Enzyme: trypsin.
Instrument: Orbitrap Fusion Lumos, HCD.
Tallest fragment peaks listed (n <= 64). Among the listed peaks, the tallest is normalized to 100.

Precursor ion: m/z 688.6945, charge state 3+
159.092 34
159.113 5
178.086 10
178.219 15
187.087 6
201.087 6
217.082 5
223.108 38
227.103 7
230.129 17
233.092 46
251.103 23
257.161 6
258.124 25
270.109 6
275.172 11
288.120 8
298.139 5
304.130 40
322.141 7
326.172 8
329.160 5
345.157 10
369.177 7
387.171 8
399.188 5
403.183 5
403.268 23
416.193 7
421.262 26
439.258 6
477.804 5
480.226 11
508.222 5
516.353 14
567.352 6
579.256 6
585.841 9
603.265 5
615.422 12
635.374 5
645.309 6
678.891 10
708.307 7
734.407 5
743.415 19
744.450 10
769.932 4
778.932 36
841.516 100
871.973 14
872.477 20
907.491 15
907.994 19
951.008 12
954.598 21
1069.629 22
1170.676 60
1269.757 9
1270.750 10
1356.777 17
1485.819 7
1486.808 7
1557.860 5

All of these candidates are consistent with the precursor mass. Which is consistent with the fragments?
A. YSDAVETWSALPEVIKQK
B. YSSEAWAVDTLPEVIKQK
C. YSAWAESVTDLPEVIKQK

Answer: C

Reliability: secure, 99%
What each peak is: y7 841.52, y10 1170.68, b2-H2O 233.09, b3-H2O 304.13, a2 223.11, y14++ 778.93, Imm-W 159.09, y7++ 421.26, int. AW 258.12, y3 403.27, b2 251.10, y9 1069.63, y8 954.60, y15++ iso1 872.48, y16++ iso1 907.99, y13++ 743.42, y12 1356.78, int. AW-CO 230.13, y16++ 907.49, y15++ 871.97, y4 516.35, y17++ 951.01, y5 615.42, y2 275.17, a4 480.23, y12++ 678.89, int. SAW 345.16, y10++ 585.84, int. AES 288.12, int. DLP 326.17, int. WAE 387.17, int. SAWA 416.19, int. PE 227.10, b6 708.31, b3 322.14, y13 1485.82, b5 579.26, int. AES-H2O 270.11, int. AE 201.09, int. LPEV 439.26, y2-H2O 257.16, int. PEVIK 567.35, int. AWA 329.16, int. ES 217.08, y13-H2O++ 734.41, y8++ 477.80, y11++ 635.37, b4 508.22, int. SVTD 403.18, y14-H2O++ 769.93